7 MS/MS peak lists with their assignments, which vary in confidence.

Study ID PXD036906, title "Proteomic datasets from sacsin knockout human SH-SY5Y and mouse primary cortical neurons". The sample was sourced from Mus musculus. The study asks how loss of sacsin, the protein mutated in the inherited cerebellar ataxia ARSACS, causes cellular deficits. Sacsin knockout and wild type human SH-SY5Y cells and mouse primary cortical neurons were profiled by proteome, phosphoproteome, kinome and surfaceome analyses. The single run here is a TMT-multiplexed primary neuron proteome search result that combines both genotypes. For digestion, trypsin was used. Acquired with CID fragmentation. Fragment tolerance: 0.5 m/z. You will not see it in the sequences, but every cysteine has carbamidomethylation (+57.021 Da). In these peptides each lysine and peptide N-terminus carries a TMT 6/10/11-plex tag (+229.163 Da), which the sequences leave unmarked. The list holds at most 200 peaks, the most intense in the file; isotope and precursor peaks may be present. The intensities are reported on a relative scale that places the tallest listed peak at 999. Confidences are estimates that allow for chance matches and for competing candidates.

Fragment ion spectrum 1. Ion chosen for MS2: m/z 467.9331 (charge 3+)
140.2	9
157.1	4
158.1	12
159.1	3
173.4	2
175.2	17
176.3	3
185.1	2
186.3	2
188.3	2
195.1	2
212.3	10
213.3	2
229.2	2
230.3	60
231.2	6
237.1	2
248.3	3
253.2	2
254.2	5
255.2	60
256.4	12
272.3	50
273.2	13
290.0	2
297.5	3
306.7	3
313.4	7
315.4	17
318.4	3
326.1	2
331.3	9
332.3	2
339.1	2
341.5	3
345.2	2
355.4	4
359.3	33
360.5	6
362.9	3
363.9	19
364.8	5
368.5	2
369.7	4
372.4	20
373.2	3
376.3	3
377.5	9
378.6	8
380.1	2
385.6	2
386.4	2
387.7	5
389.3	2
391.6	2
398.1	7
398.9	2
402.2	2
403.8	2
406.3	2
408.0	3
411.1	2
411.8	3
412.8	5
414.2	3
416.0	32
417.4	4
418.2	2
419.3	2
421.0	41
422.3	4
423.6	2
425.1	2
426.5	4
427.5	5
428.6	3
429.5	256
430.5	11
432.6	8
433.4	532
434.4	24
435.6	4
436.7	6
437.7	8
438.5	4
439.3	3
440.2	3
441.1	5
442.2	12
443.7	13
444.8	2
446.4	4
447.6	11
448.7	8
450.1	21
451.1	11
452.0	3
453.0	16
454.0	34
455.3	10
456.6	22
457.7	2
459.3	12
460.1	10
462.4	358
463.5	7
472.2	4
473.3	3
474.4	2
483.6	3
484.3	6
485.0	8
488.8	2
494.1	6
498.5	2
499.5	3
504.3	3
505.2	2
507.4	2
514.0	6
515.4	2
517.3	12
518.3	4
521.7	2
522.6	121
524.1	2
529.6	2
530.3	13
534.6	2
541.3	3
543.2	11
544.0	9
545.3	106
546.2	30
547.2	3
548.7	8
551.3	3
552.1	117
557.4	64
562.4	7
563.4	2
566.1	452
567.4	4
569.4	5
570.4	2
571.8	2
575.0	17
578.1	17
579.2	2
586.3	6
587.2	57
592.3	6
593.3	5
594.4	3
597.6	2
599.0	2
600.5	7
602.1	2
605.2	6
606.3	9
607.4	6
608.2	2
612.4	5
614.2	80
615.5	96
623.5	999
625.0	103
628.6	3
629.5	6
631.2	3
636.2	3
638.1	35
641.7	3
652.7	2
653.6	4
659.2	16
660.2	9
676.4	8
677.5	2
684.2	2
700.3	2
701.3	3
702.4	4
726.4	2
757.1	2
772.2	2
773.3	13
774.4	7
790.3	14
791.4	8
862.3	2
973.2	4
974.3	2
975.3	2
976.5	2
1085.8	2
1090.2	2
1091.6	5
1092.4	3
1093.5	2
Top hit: none found

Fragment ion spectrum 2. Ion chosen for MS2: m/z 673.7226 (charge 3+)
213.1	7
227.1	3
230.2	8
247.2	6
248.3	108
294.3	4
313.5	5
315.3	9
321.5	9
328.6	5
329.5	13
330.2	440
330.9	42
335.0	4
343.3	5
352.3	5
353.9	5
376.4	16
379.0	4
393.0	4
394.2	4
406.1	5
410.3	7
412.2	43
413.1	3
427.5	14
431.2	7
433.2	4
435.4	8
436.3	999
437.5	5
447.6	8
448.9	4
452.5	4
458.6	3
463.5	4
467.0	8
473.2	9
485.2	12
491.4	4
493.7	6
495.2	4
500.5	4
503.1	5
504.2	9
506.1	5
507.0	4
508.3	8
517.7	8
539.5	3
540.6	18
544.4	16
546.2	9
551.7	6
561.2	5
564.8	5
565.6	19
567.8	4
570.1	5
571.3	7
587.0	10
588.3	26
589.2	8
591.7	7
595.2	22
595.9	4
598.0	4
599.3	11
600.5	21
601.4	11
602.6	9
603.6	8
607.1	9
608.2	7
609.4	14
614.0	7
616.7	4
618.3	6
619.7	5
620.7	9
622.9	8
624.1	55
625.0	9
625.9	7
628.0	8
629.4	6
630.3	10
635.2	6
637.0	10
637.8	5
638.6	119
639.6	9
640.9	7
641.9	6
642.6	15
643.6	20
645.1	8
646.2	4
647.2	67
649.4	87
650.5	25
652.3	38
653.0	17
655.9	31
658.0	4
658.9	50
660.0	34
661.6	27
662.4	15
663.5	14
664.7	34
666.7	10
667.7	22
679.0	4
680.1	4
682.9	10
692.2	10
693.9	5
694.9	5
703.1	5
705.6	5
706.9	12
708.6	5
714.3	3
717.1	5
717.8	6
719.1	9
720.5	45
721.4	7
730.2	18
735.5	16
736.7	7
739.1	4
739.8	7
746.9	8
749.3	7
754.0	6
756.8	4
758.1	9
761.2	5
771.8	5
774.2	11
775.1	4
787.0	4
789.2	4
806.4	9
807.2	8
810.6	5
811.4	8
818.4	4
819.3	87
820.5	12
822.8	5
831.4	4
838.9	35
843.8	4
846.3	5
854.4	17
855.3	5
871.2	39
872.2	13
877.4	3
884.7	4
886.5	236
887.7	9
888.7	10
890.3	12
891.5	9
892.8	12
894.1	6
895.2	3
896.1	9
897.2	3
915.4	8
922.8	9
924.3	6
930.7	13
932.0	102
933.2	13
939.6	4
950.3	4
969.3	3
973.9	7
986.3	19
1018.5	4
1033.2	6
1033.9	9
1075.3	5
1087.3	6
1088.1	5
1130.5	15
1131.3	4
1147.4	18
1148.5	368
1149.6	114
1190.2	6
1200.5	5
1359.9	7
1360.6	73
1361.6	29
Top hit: unidentified

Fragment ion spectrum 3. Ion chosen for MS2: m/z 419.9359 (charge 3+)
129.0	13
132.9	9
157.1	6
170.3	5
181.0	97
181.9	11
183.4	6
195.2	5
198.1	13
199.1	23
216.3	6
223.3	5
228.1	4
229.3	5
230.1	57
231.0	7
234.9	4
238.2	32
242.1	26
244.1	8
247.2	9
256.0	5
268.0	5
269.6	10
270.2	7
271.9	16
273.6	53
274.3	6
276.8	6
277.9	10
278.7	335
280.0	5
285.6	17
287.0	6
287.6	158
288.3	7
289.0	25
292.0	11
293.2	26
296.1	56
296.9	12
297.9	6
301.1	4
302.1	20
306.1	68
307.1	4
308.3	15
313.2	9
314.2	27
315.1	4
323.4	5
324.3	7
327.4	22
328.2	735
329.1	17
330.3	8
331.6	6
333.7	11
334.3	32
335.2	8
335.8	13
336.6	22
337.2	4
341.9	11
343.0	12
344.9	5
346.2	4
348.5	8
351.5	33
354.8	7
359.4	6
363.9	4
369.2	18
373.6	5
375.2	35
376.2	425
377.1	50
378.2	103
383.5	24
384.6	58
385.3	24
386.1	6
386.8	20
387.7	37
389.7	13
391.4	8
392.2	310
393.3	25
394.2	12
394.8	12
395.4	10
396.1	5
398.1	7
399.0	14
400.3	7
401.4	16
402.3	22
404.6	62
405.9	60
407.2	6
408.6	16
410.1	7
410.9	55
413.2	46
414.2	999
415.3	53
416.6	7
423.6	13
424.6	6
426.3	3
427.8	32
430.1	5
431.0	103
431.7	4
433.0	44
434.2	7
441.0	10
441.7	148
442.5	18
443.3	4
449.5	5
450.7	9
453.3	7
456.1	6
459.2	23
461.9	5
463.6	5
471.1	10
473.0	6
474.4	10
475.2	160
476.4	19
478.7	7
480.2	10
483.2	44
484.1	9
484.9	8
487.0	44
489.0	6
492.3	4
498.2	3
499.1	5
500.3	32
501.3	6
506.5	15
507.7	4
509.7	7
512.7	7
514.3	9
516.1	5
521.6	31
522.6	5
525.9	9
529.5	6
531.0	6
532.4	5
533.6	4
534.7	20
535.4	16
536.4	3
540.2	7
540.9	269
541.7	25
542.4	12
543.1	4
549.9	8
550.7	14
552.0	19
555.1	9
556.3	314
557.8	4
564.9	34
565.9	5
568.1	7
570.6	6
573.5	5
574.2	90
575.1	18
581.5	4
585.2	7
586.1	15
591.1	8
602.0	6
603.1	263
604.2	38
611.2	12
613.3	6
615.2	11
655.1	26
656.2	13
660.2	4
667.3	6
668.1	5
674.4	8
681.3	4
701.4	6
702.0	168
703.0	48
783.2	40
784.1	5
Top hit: no confident match

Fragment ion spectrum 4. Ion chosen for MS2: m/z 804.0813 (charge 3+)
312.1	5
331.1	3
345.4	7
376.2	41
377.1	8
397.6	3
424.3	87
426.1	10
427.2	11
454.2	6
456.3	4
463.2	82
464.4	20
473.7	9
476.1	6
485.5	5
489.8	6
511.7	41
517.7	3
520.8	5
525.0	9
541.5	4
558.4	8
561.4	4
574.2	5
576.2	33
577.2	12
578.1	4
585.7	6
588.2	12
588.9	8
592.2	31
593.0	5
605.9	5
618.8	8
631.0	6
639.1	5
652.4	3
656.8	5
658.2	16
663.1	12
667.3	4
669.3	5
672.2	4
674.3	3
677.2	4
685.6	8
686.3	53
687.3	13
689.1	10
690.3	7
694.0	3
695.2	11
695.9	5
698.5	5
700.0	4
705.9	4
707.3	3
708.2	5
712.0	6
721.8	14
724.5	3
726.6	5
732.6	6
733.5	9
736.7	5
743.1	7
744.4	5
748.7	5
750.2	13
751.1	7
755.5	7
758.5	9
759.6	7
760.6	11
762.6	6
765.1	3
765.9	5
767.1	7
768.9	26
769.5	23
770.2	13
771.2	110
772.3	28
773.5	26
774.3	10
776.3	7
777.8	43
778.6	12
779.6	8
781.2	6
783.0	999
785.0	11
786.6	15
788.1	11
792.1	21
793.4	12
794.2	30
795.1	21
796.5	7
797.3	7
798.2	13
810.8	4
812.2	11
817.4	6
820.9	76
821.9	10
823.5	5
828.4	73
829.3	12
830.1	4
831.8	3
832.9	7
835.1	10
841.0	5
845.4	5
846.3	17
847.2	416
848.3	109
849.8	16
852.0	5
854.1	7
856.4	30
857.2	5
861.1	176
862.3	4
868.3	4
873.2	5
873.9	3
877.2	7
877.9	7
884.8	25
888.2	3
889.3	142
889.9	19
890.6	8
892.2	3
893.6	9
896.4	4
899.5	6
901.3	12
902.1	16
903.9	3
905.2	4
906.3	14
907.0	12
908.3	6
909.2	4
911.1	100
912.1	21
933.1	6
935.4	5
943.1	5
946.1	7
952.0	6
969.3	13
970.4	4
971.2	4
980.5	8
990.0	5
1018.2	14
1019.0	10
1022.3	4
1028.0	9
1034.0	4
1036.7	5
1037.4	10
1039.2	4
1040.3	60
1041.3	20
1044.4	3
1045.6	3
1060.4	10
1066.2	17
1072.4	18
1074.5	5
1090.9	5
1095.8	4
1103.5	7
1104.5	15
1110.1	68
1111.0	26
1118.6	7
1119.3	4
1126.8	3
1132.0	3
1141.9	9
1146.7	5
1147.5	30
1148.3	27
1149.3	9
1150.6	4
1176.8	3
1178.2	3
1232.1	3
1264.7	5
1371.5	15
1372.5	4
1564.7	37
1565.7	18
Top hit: no peptide assigned

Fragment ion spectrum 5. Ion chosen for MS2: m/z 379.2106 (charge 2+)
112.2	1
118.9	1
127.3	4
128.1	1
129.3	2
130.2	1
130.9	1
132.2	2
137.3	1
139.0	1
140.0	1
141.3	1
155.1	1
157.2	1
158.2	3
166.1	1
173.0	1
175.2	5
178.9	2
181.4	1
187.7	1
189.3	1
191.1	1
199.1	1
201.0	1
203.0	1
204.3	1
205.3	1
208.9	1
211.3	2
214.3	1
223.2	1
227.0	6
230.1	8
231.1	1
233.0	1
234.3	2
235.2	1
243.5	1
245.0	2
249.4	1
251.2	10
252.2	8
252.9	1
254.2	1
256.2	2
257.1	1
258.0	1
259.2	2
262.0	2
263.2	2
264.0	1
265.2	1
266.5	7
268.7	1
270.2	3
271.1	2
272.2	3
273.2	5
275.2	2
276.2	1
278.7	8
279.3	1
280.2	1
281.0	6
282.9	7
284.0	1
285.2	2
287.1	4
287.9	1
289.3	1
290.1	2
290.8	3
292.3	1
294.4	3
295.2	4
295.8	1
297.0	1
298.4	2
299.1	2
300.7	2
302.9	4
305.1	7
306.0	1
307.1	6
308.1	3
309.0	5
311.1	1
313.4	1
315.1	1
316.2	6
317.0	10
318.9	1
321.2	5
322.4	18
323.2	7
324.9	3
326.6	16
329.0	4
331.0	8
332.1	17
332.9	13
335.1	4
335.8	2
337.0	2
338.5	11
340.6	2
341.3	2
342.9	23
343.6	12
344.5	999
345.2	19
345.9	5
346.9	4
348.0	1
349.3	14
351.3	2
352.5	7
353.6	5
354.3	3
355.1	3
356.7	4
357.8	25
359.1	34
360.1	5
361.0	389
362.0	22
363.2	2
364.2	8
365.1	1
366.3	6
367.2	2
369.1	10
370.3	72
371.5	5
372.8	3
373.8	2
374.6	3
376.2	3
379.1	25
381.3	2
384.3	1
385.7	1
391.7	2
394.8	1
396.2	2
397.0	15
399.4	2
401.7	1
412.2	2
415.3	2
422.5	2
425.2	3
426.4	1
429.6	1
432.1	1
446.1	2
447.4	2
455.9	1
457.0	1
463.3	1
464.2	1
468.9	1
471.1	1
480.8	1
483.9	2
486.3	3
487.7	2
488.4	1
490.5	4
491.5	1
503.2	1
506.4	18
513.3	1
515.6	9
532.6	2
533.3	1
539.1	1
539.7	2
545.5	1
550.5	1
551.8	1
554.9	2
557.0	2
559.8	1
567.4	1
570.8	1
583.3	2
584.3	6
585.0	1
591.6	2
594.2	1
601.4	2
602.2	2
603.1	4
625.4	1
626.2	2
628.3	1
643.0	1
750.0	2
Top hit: none found

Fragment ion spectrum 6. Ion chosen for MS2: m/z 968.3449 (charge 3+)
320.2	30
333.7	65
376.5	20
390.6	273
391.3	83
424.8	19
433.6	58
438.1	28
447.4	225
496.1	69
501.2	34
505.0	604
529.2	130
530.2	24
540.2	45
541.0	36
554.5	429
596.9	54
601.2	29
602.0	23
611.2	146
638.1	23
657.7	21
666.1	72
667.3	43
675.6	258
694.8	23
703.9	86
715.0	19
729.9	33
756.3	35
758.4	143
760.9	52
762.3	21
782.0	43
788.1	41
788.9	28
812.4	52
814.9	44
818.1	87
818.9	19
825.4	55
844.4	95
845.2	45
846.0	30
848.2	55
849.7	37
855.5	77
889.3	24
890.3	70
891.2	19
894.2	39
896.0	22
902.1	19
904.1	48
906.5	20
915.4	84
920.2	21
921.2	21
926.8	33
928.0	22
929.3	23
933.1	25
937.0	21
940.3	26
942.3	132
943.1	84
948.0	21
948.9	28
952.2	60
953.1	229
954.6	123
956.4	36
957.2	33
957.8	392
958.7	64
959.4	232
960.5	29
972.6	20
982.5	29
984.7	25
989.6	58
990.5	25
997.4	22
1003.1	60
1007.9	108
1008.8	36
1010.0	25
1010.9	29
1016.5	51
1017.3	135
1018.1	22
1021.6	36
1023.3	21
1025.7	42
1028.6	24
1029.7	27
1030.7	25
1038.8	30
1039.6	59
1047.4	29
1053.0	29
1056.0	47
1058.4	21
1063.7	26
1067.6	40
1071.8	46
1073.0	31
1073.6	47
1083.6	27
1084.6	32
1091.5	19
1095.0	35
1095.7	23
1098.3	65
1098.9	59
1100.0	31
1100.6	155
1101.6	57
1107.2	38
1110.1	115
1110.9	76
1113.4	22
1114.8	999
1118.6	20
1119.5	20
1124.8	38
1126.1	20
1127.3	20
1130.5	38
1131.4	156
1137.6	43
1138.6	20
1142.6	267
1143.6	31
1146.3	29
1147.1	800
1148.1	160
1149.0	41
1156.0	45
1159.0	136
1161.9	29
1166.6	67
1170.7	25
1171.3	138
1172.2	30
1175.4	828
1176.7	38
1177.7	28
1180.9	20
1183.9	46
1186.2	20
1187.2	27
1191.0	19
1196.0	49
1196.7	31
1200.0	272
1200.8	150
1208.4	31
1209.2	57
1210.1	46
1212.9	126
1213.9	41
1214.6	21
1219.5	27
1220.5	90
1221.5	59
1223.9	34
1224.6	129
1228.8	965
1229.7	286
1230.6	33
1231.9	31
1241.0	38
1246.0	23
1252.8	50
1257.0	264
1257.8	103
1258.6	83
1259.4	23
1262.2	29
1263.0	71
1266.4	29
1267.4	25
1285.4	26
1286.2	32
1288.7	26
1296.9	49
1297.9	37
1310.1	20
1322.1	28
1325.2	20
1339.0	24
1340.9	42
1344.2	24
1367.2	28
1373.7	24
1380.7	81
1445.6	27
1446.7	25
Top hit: unknown

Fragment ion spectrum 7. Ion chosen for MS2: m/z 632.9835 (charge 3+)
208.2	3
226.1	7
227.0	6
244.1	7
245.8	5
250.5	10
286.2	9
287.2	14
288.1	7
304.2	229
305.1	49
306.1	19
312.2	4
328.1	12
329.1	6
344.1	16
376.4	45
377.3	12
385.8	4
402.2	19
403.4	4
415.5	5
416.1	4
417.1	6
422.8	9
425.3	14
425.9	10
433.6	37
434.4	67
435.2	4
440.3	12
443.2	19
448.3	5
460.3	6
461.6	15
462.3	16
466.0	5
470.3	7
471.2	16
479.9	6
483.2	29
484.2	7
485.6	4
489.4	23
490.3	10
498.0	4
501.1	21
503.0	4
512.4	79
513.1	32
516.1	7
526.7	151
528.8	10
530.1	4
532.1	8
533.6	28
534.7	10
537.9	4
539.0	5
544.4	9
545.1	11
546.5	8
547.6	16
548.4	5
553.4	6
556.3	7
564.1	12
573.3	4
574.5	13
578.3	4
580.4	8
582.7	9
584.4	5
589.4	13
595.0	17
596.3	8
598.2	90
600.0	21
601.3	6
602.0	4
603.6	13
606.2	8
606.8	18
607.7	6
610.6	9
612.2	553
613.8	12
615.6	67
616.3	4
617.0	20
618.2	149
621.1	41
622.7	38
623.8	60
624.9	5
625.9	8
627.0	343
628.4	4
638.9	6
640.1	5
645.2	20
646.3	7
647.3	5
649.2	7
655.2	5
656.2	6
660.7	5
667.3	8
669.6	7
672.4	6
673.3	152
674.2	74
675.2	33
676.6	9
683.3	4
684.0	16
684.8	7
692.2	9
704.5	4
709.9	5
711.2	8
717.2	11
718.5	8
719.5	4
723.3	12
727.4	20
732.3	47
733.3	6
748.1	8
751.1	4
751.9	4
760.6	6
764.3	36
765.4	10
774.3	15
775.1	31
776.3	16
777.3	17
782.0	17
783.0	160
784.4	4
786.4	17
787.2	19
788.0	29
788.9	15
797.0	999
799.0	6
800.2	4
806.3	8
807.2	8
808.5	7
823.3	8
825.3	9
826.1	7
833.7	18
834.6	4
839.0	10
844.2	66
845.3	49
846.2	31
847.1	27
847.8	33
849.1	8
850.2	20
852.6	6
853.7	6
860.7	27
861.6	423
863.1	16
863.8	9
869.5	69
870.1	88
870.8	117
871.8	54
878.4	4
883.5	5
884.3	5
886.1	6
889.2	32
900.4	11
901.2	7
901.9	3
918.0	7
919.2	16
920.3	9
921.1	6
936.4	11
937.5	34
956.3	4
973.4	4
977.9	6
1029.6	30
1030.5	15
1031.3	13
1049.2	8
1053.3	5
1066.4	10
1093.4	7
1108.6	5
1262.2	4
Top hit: no confident match